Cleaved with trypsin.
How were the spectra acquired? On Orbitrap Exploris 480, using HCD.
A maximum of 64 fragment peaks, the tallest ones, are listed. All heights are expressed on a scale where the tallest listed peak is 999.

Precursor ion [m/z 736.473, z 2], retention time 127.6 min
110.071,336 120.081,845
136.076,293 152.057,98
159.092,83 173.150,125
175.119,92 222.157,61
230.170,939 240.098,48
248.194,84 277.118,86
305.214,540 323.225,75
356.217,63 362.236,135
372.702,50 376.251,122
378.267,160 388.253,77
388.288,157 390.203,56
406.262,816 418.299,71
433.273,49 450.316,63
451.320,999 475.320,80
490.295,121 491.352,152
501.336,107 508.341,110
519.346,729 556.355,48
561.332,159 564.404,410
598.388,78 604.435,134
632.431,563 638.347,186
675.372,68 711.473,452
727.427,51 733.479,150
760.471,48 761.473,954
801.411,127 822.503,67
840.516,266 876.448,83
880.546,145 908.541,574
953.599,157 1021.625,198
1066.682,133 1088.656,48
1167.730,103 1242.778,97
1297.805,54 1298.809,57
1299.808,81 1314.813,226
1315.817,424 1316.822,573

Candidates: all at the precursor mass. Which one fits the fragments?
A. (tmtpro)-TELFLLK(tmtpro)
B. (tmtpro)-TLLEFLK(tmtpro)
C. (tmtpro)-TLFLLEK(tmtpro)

Choice B, (tmtpro)-TLLEFLK(tmtpro). Count the b and y ions that match: 6 for A, 12 for B and 6 for C.

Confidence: 99%
Explained peaks: 120.081 -> immonium F; 277.118 -> int. EF; 305.214 -> tag ion; 356.217 -> int. LLE; 378.267 -> a1; 390.203 -> int. LEF; 406.262 -> b1; 451.320 -> y1; 491.352 -> a2; 501.336 -> b2-H2O; 519.346 -> b2; 564.404 -> y2; 604.435 -> a3; 632.431 -> b3; 711.473 -> y3; 733.479 -> a4; 761.473 -> b4; 822.503 -> y4-H2O; 840.516 -> y4; 880.546 -> a5; 908.541 -> b5; 953.599 -> y5; 1021.625 -> b6; 1066.682 -> y6